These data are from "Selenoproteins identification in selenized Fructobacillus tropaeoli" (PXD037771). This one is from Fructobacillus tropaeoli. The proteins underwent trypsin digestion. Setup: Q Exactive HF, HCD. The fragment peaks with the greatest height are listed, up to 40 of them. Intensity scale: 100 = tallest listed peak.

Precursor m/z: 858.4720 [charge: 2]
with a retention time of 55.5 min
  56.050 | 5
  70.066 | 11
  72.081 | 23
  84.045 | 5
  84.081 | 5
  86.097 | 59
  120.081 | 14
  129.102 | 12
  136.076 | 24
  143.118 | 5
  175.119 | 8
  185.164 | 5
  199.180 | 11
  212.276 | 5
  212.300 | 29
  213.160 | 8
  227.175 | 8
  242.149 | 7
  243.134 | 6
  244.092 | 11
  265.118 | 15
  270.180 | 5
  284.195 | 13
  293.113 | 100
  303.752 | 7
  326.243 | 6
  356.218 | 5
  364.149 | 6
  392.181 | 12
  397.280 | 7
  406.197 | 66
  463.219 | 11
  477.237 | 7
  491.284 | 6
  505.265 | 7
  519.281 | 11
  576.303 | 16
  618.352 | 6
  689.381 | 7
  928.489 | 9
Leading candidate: YEIIVAVPGQQELTR, confident, 99%
Molecular formula: C77H126N20O24
Monoisotopic mass: 1714.9254 Da
Precursor mass error: +2.4 ppm
Share of listed intensity explained: 73%
Precursor neutral mass: 1714.929 Da
Peak annotations: 70.066 (imm P) | 72.081 (imm V) | 84.045 (imm E-H2O) | 86.097 (imm L/I) | 136.076 (imm Y) | 175.119 (y1) | 185.164 (internal IV-CO) | 199.180 (internal II-CO) | 213.160 (internal IV) | 227.175 (internal II) | 243.134 (internal EI) | 265.118 (a2) | 270.180 (internal VAV) | 284.195 (internal IVA) | 293.113 (b2) | 326.243 (internal IIV) | 356.218 (internal EII) | 397.280 (internal IIVA) | 406.197 (b3) | 491.284 (a4) | 519.281 (b4) | 618.352 (b5) | 689.381 (b6) | 928.489 (y8)